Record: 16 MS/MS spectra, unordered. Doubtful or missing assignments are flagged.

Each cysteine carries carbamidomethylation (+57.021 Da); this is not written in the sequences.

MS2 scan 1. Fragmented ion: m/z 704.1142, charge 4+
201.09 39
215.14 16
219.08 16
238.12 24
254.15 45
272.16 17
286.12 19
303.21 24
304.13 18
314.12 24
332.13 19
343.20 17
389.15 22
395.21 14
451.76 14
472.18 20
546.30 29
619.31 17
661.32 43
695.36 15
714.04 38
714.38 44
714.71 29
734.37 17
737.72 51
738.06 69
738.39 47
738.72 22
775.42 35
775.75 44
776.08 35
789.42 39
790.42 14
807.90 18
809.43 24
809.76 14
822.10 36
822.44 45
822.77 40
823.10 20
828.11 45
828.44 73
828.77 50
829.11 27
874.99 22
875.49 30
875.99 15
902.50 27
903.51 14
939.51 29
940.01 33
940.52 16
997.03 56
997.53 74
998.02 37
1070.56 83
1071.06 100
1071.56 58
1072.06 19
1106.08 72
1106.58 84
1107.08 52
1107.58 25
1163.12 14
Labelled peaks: no ion series assigned
Rank 1: no peptide assigned

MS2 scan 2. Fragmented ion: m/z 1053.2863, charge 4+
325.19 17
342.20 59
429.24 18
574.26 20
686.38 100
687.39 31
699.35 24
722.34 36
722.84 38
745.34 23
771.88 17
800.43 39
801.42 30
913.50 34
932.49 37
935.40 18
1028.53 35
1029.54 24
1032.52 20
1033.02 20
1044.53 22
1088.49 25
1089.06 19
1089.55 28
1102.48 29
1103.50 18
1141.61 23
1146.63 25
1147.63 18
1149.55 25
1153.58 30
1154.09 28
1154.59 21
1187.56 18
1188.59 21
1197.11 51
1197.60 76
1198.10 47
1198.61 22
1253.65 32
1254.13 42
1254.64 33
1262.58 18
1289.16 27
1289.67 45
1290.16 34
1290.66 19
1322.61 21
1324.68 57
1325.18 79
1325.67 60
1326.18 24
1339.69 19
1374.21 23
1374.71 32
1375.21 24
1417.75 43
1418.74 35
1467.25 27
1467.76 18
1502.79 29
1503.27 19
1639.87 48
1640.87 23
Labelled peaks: no ion series assigned
Rank 1: unassigned

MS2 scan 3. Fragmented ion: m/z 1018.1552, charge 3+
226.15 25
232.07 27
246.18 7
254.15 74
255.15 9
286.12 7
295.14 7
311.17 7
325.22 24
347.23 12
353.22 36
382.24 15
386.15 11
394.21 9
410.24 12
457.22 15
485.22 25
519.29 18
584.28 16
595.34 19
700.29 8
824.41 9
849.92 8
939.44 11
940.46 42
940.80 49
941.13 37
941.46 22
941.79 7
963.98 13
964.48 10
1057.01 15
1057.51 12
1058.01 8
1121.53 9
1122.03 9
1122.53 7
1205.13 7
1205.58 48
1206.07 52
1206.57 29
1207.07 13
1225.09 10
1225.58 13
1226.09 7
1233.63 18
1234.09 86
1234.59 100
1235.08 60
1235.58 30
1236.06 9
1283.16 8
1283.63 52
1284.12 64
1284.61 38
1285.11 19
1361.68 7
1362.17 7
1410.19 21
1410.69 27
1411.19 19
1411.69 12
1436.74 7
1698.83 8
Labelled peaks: no ion series assigned
Rank 1: unassigned

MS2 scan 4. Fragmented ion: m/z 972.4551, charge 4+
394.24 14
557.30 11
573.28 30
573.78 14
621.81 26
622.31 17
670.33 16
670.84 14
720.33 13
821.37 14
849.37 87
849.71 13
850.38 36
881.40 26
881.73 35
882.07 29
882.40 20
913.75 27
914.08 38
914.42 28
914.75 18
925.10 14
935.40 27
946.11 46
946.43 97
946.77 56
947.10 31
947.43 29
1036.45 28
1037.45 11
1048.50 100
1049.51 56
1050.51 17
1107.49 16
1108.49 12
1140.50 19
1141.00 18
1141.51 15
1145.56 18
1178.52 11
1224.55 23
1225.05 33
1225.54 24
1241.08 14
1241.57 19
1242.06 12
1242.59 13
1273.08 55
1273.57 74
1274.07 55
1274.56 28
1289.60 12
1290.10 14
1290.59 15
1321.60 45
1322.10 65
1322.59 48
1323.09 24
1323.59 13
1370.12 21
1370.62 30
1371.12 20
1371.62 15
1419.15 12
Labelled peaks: no ion series assigned
Rank 1: unidentified

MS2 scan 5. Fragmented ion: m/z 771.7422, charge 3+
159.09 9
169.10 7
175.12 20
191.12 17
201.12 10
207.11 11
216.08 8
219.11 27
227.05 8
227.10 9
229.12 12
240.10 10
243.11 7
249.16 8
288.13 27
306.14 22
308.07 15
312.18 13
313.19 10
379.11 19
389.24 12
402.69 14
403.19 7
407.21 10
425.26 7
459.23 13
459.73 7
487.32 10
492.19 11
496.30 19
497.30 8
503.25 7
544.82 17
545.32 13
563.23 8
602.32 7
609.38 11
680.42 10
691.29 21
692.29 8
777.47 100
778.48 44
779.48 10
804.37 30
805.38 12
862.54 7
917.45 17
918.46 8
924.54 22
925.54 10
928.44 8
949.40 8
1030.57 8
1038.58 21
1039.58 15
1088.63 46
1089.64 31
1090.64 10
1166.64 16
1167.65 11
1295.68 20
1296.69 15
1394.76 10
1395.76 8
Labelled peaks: no ion series assigned
Rank 1: not identified

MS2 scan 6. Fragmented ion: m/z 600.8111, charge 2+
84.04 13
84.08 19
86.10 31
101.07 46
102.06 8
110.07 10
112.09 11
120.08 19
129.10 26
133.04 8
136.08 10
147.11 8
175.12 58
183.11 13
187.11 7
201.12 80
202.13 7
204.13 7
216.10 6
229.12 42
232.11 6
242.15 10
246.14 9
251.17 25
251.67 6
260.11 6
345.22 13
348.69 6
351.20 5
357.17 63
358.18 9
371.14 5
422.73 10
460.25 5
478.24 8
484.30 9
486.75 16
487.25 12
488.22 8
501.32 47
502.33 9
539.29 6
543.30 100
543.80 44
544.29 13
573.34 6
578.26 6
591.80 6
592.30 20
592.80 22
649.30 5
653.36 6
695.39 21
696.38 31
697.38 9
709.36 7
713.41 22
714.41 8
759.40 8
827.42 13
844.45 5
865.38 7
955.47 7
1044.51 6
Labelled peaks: y1 +R at 175.12, y4 +GIR at 501.32, y6 +PD at 713.41, y7 +M at 844.45, y7++ at 422.73, y8++ +Q at 486.75, y9++ +I at 543.30, b2 +DI at 229.12, b3 +Q at 357.17, b4 +M at 488.22, y4-NH3 at 484.30, y6-H2O at 695.39, y6-NH3 at 696.38, y7-NH3 at 827.42, y8-NH3 at 955.47, a2 at 201.12, a4 at 460.25, precursor-H2O++ at 591.80, L/I immonium at 86.10, b3 isotope at 358.18, y4 isotope at 502.33, y6-NH3 isotope at 697.38, y6 isotope at 714.41
Rank 1: DIQMPDGIRR [90%]

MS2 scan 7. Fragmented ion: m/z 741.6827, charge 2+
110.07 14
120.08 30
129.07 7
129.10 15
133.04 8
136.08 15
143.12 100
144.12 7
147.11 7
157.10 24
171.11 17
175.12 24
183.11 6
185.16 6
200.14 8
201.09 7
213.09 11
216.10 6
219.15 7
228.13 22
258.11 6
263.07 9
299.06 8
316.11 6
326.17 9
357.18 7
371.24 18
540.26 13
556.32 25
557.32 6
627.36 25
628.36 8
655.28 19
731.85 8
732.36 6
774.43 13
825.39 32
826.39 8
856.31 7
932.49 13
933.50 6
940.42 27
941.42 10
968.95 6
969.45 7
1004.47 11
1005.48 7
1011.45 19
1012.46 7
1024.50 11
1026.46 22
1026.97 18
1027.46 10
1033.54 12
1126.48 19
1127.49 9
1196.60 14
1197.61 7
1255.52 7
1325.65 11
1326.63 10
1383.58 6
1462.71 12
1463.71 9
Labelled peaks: no ion series assigned
Rank 1: unknown

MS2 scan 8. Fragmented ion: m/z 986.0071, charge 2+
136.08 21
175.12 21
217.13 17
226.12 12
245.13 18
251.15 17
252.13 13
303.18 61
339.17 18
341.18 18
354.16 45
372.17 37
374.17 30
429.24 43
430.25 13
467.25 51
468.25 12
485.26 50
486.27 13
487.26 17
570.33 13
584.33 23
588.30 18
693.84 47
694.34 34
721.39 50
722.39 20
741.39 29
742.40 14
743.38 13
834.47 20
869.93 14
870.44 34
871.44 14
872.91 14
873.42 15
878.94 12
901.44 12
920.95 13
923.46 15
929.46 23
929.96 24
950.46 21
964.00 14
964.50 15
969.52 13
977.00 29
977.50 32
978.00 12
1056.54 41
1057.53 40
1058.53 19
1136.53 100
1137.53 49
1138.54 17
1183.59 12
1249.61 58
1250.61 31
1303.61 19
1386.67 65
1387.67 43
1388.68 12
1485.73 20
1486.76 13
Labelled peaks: y1 +R at 175.12, y2 +K at 303.18, y3 +A at 374.17, y10 at 1249.61, y11 +H at 1386.67, y11++ at 693.84, y12 +V at 1485.73, y15-H3PO4++ at 872.91, b2-H2O at 226.12, precursor-H2O++ at 977.00, Y immonium at 136.08, y10 isotope at 1250.61, y11 isotope at 1387.67, y12 isotope at 1486.76
Rank 1: KDELVHGYILVYS[Phospho]AKR [65%]; or KDELVHGY[Phospho]ILVYSAKR [20%]; or KDELVHGYILVY[Phospho]SAKR [15%]

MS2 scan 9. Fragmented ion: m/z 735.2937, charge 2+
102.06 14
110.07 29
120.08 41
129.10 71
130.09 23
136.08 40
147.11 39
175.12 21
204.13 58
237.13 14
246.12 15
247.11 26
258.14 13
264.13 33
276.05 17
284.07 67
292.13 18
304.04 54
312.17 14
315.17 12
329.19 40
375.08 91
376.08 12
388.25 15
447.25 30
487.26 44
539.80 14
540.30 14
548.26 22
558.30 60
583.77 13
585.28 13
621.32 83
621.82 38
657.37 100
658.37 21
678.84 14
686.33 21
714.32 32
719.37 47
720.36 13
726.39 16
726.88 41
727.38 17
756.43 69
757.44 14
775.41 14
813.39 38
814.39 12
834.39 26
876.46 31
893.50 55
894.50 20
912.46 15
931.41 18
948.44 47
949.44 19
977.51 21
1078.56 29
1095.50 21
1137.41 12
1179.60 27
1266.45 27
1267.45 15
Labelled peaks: y1 +K at 147.11, y2 +G at 204.13, y6 at 657.37, y6++ at 329.19, y7 +G at 714.32, y9 +AY at 948.44, y10 +F at 1095.50, y10++ at 548.26, y12++ +TC at 678.84, b3 +[Acetyl]-ATC at 375.08, b6 +FAY at 756.43, b7 +G at 813.39, b10 +QT[Phospho]G at 1179.60, b11 +S at 1266.45, y1-H2O at 129.10, y9-NH3 at 931.41, precursor-H3PO4++ at 686.33, precursor-H2O++ at 726.39, F immonium at 120.08, Y immonium at 136.08, b3 isotope at 376.08, y6 isotope at 658.37, b6 isotope at 757.44, b7 isotope at 814.39, y9 isotope at 949.44, b11 isotope at 1267.45
Rank 1: [Acetyl]-ATCFAYGQT[Phospho]GSGK [50%]; or [Acetyl]-ATCFAYGQTGS[Phospho]GK [40%]; or [Acetyl]-ATCFAY[Phospho]GQTGSGK [5%]

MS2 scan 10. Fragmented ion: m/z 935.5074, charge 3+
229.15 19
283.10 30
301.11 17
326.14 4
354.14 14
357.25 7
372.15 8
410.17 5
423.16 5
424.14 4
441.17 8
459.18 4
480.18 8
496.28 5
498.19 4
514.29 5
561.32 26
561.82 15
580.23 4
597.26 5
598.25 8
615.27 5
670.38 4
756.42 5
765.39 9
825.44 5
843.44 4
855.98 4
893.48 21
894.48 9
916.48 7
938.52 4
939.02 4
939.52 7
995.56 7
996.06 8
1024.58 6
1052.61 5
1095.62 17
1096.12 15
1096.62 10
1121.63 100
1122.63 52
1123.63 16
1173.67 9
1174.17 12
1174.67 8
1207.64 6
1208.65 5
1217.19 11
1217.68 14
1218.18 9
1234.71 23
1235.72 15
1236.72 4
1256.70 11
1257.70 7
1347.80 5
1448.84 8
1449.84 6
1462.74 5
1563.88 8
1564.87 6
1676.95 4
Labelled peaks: no ion series assigned
Rank 1: none found

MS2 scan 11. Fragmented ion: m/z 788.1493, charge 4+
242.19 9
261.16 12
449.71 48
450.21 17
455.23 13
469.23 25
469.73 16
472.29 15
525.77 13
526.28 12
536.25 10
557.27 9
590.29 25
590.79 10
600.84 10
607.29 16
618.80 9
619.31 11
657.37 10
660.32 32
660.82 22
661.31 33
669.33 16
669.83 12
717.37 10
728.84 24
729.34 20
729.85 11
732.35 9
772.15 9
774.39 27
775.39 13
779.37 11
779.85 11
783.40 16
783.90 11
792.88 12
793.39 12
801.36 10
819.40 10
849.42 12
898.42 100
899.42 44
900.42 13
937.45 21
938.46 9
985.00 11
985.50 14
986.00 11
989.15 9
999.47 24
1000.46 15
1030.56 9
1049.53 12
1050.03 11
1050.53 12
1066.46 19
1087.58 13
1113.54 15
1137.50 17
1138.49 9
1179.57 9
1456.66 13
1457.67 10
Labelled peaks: no ion series assigned
Rank 1: no reliable match

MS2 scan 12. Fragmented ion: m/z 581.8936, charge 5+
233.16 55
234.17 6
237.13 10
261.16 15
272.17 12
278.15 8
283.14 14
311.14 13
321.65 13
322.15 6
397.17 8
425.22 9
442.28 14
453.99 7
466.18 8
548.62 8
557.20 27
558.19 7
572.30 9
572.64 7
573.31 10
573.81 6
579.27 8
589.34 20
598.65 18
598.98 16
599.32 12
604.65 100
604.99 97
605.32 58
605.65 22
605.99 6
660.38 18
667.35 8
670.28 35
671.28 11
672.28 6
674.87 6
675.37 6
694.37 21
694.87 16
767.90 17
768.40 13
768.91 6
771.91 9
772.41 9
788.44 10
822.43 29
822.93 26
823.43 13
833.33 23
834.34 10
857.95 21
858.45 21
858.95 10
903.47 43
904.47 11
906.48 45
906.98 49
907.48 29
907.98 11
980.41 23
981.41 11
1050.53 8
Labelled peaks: no ion series assigned
Rank 1: no peptide assigned

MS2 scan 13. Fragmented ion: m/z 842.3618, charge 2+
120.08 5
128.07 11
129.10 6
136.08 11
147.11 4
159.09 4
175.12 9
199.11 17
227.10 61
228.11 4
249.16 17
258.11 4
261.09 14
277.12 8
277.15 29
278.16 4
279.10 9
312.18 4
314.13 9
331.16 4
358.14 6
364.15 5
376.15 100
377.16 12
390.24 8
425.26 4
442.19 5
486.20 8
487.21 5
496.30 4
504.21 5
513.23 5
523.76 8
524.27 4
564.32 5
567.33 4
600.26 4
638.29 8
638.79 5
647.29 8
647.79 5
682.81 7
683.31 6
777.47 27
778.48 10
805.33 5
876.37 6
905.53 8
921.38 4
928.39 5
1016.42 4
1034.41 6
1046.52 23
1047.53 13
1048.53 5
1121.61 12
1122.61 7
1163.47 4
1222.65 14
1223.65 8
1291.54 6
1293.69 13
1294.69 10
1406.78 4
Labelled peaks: no ion series assigned
Rank 1: no peptide assigned

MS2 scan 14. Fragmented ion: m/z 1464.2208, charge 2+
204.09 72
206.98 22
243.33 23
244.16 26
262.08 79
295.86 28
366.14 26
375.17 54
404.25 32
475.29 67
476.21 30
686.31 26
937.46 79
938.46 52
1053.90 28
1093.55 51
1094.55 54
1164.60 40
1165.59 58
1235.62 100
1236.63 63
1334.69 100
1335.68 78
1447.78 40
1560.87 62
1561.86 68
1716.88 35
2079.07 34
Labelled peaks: no ion series assigned
Rank 1: no reliable match

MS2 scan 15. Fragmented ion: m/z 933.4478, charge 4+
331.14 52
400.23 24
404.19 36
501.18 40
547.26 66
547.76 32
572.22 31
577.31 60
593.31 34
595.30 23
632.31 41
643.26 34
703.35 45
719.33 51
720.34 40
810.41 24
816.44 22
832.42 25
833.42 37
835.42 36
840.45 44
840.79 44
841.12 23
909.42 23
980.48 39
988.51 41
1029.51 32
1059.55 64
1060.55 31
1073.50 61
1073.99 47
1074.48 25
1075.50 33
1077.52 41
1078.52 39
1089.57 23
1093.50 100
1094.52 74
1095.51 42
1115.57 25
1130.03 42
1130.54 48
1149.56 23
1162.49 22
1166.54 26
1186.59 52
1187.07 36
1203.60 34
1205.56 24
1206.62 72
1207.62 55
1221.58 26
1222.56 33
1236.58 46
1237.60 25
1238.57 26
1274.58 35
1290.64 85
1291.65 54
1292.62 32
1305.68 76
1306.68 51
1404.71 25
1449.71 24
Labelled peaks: no ion series assigned
Rank 1: unidentified

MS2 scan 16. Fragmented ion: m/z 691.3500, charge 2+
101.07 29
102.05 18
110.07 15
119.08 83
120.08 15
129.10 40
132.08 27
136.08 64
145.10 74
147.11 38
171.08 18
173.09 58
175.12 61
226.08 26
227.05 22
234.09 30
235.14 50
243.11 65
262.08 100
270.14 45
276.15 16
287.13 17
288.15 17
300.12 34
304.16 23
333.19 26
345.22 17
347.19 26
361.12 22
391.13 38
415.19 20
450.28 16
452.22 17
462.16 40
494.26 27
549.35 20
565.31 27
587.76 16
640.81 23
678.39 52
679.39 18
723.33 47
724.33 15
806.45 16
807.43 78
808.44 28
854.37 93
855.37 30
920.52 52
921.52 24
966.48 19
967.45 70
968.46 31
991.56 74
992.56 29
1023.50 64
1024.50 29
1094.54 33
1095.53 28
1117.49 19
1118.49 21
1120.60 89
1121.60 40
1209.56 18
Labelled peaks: y1 +R at 175.12, y3 +FK at 450.28, y4 +V at 549.35, y5 +E at 678.39, y6 +E at 807.43, y7 +L at 920.52, y8 +A at 991.56, y9 +E at 1120.60, y10++ +C at 640.81, b2 +TC at 262.08, b3 +E at 391.13, b4 +A at 462.16, a2 at 234.09, F immonium at 120.08, y5 isotope at 679.39, y6 isotope at 808.44, y7 isotope at 921.52, y8 isotope at 992.56, y9 isotope at 1121.60
Rank 1: TCEALEEVFKR [90%]

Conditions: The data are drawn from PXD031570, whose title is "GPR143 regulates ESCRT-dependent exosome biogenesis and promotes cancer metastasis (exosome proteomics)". Material from Homo sapiens was analysed. Instrument used: Q Exactive. Fragment m/z values are accurate only to about 0.5.